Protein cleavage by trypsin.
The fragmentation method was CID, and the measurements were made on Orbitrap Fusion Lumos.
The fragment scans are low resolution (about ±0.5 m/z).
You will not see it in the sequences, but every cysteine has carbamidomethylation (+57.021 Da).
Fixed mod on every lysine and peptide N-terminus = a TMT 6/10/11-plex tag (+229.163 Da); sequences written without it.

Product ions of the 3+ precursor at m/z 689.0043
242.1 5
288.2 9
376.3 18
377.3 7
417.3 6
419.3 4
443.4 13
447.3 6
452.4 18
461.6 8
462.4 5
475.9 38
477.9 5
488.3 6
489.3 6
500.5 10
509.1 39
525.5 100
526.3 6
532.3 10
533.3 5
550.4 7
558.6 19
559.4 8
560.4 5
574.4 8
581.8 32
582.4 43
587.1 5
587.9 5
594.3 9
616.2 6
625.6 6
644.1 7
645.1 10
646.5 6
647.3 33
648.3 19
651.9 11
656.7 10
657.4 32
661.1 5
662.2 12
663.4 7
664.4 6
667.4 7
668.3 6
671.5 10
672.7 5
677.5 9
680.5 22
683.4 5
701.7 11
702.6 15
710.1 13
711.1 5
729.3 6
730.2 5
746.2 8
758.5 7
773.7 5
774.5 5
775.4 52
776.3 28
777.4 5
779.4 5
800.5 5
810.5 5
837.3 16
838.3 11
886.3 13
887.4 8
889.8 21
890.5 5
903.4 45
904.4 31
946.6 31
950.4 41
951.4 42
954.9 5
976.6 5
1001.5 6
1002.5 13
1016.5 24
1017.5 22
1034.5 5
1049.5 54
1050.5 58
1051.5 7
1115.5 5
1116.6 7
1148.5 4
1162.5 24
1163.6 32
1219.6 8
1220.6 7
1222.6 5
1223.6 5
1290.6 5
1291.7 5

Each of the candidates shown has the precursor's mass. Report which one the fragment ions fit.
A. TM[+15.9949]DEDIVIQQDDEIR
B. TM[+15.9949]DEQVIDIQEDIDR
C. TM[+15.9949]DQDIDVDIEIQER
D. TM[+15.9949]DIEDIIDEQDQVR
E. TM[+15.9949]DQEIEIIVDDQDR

Answer: A (TM[+15.9949]DEDIVIQQDDEIR).

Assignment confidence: very high, 99%
Peak assignments: {"288.2": "y2", "417.3": "y3", "443.4": "y7-H2O^2", "452.4": "y7^2", "475.9": "b6^2", "509.1": "y8^2", "525.5": "b7^2", "532.3": "y4", "533.3": "y4 M+1", "558.6": "y9^2", "581.8": "b8^2", "647.3": "y5", "710.1": "b10^2", "775.4": "y6", "776.3": "y6 M+1", "837.3": "b5", "838.3": "b5 M+1", "886.3": "y7-NH3", "887.4": "y7-NH3 M+1", "889.8": "b13^2", "903.4": "y7", "904.4": "y7 M+1", "950.4": "b6", "1016.5": "y8", "1049.5": "b7", "1115.5": "y9", "1162.5": "b8", "1290.6": "b9"}